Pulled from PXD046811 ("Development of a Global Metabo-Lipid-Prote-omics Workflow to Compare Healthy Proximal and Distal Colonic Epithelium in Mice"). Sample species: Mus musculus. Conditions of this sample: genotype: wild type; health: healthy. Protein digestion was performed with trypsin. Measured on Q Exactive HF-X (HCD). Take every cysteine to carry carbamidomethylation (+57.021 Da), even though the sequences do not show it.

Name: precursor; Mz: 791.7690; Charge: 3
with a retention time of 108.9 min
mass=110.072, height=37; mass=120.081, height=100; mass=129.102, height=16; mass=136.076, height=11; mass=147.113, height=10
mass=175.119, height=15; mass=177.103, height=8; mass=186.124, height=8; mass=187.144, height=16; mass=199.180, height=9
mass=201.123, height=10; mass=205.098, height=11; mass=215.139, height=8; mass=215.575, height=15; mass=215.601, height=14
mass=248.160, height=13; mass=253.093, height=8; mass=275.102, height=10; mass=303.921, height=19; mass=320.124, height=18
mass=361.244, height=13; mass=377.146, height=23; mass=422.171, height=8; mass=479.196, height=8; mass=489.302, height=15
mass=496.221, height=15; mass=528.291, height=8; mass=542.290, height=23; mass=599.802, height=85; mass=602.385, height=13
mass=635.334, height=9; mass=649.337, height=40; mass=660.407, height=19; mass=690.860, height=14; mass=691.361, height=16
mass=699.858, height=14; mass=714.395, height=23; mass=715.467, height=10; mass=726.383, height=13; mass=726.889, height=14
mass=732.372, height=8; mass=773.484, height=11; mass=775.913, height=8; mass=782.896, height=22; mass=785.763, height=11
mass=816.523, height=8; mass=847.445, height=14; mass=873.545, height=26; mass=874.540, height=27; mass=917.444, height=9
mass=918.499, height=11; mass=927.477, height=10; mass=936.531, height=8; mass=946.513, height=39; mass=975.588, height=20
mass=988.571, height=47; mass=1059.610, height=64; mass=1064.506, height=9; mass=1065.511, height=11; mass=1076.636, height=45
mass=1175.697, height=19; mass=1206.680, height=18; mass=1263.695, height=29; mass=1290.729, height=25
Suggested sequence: RYQAGGLTVHDVTTTLTSLLAR, 90%
Modifications: none
Calculated mass: 2372.2812 Da
Error: +1.7 ppm
Share of listed intensity explained: 50%
Backbone bonds with an ion: 10 of 21
Source protein: Epiplakin (Eppk1, Q8R0W0)
Organism: Mus musculus
Observed mass: 2372.285 Da
Fragment ions:
  175.119 y1
  660.407 y6
  773.484 y7
  874.540 y8
  975.588 y9
  1076.636 y10
  1175.697 y11
  1290.729 y12
  714.395 y13(2+)
  847.445 b8
  946.513 b9
  542.290 b10(2+)
  599.802 b11(2+)
  649.337 b12(2+)
  699.858 b13(2+)
  1059.610 y10-NH3
  690.860 b13-H2O(2+)
  785.763 parent-H2O(3+)
  187.144 internal-LT-CO
  201.123 internal-TV
  215.139 internal-LT
  253.093 internal-HD
  110.072 imm. H
  136.076 imm. Y
  691.361 b13-H2O(2+) iso1
Probably mixed in: DGFGFADGTLLQLTK [z=2] - y1 147.113, y2 248.160, b3 320.124, y3 361.244, b4 377.146, y4 489.302, y5 602.385, y7 816.523, y8 873.545, y9 988.571, y11 1206.680, y12 1263.695